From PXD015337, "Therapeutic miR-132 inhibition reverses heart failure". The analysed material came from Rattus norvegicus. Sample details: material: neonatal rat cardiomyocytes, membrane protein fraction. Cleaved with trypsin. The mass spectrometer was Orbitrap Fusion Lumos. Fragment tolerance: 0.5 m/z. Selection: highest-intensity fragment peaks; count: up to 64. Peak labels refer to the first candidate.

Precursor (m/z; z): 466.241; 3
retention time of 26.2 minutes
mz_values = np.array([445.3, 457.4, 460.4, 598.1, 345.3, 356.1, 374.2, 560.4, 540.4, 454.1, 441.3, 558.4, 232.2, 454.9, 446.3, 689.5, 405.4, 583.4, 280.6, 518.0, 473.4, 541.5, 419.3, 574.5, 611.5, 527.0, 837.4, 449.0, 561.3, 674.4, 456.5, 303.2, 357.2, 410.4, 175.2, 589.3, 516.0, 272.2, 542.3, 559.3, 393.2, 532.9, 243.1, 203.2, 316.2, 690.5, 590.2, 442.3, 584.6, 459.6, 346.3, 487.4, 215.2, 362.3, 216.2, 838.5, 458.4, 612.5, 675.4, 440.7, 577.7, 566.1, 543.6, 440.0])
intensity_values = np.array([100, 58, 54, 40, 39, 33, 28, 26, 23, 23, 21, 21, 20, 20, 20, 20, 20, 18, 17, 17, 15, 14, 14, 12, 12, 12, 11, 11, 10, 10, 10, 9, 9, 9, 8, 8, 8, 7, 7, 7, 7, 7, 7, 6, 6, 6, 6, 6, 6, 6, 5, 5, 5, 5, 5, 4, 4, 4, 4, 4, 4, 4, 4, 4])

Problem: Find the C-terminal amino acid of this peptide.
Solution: Arginine, symbol R.

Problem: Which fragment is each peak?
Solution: [(175.2, "y1"), (203.2, "b2"), (215.2, "y2-NH3"), (232.2, "y2"), (316.2, "b3"), (345.3, "y3"), (362.3, "y6++"), (410.4, "b7-H2O++"), (419.3, "b7++"), (460.4, "precursor-H2O+++"), (473.4, "y4"), (518.0, "b9-H2O++"), (527.0, "b9++"), (560.4, "y5"), (561.3, "y5 isotope"), (574.5, "b10-H2O++"), (583.4, "b10++"), (598.1, "y10++"), (674.4, "b6"), (675.4, "b6 isotope"), (837.4, "b7"), (838.5, "b7 isotope")]

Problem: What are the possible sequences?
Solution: SDLKETYSQLGR - very strong, 99%

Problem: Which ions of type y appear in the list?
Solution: y1, y2, y3, y4, y5, y6 and y10.

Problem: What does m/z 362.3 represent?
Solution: The peak at m/z 362.3 is assigned to y6++, which represents the last 6 residues (YSQLGR), charge 2+.

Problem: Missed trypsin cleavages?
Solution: Cleavage was missed after K4, for a total of 1.

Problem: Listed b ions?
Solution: b2, b3, b6, b7, b9 and b10.